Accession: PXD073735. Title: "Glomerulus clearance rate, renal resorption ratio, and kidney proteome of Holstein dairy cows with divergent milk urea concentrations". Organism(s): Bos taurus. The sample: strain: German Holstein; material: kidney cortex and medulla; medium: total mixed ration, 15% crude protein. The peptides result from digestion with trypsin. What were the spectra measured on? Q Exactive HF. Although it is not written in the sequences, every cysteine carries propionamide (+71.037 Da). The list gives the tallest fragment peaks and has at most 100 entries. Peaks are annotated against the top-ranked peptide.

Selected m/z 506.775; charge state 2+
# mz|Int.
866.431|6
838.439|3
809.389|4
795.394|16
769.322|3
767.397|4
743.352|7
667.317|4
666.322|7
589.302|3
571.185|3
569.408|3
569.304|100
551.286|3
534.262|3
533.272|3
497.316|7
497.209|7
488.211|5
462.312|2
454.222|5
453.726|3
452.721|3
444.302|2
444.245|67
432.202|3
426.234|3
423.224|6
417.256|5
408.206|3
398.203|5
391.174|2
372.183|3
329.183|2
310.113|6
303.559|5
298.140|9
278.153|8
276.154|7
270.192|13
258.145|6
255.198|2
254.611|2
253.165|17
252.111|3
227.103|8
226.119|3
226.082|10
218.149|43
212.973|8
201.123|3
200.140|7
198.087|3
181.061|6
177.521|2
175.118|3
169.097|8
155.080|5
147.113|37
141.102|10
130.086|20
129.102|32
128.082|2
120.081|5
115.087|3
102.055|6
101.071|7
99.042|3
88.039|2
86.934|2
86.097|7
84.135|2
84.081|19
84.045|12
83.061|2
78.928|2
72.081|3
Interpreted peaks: 84.045 [imm E-H2O] | 84.081 [imm K-NH3] | 86.097 [imm L/I] | 88.039 [imm D] | 102.055 [imm E] | 129.102 [y1-H2O+] | 130.086 [y1-NH3+] | 147.113 [y1+] | 200.140 [y2-H2O+] | 201.123 [y2-NH3+] | 218.149 [y2+] | 227.103 [internal-PE] | 253.165 [b2-NH3+] | 270.192 [b2+] | 276.154 [b5-H2O++] | 298.140 [internal-PEA] | 329.183 [y3-H2O+] | 372.183 [y7++] | 398.203 [b7++] | 426.234 [y4-H2O+] | 444.245 [y4+] | 551.286 [b5-H2O+] | 569.304 [b5+] | 743.352 [y7+] | 795.394 [b7+] | 838.439 [a8+] | 866.431 [b8+]
Peptide: LRPSDPEAK (confidence 95%)
PTMs: none
Elemental formula: C43H73N13O15
Theoretical neutral mass: 1011.5349 Da
Backbone bonds with an ion: 4 of 8
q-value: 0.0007
Taxon: Bos taurus
Residues the ladder does not order: L1-R2, P3-D5, P6-E7